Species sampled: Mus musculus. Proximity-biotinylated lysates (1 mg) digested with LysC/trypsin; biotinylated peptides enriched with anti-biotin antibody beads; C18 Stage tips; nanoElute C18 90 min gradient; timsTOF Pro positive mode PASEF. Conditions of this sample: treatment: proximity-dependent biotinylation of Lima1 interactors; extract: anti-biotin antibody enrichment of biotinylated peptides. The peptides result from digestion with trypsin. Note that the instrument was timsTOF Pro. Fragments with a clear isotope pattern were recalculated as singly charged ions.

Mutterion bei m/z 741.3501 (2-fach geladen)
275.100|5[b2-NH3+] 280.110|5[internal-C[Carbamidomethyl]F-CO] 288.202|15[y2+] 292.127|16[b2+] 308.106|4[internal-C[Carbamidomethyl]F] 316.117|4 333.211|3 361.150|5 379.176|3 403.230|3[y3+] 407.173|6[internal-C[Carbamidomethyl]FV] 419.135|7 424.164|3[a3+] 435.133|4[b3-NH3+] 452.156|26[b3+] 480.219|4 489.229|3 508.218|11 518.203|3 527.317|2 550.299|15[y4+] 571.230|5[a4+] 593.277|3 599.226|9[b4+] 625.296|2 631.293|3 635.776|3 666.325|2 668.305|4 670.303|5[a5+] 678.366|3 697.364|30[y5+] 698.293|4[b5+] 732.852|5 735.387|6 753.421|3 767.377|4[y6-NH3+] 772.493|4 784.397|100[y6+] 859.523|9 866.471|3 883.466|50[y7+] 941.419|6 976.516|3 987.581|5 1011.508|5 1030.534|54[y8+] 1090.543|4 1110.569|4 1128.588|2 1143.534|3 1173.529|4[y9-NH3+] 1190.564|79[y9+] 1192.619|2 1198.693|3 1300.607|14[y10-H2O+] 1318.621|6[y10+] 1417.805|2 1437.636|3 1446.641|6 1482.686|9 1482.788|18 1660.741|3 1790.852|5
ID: YQC[Carbamidomethyl]FVSFFDLR
Posterior probability: 99%
Mods: carbamidomethylation on C3; Molecular formula: C70H96N16O18S; Error: +3.2 ppm; Precursor neutral mass: 1480.686 Da; Termini: one end was not made by the enzyme; Order not fixed by the main ion series: L10-R11